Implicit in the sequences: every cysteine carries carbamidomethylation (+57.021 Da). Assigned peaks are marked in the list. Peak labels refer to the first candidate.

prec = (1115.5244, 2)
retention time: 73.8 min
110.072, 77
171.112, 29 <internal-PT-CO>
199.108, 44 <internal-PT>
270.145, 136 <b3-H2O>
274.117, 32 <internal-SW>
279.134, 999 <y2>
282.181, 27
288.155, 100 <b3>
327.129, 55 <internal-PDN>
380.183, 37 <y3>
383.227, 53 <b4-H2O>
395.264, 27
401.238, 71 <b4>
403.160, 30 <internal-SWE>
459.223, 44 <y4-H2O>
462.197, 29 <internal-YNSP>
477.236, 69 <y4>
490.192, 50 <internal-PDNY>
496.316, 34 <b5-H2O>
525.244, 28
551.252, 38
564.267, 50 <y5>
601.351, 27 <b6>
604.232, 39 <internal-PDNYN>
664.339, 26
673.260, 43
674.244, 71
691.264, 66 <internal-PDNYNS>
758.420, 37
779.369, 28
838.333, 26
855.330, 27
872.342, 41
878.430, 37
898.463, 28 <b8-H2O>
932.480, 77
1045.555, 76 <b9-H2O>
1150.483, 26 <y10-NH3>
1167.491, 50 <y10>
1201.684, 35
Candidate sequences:
#1 TSVLLSWEFPDNYNSPTPY, probability 90%
Modifications: none
Theoretical neutral mass: 2229.0266 Da
Mass error: +3.4 ppm
Backbone bonds with an ion: 8 of 18
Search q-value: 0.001
Neutral mass: 2229.034 Da
Peptide ends: one end was not made by the enzyme

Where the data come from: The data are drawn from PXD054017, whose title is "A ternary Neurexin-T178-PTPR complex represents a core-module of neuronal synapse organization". Organisms in this study: Mus musculus and Rattus norvegicus. Protease: trypsin.